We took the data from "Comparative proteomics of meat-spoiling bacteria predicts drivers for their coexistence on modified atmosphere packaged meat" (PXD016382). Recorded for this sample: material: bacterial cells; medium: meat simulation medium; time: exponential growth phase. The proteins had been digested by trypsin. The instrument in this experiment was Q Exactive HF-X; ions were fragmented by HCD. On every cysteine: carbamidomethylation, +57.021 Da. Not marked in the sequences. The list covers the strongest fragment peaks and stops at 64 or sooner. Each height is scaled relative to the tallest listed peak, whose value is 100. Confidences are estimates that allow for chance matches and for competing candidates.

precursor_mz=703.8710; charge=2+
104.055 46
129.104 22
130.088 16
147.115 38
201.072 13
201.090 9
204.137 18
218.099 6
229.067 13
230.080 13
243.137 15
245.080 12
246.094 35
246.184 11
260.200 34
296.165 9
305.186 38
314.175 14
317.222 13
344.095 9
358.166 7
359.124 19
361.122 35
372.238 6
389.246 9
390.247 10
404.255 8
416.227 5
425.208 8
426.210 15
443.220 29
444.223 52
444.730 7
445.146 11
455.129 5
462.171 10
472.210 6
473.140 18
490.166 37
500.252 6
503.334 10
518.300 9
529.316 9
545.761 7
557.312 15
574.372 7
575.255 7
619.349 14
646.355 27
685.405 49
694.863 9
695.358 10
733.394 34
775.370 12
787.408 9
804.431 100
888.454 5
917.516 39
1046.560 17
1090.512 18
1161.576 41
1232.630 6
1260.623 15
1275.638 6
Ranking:
- DRVSSTELSDAVK (prob. 99%)
Explained intensity: 19% | Precursor neutral mass: 1405.727 Da
Explained peaks:
  147.115 y1
  246.184 y2
  317.222 y3
  646.355 y12 2+
  775.370 b7
  888.454 b8
  444.730 b8 2+
  1090.512 b10
  545.761 b10 2+
  1260.623 b12
  129.104 y1-H2O
  130.088 y1-NH3
  1232.630 a12
  694.863 prec-H2O 2+
  695.358 prec-NH3 2+
Probably mixed in: MNDEIANTNVTGK, charge 2, m/z 703.84; its peaks: y2 204.137, b2 246.094, y3 305.186, b3 361.122, y4 404.255, b4 490.166, y5 518.300, y6 619.349, y7 733.394, y8 804.431, y9 917.516, y10 1046.560, y12 1275.638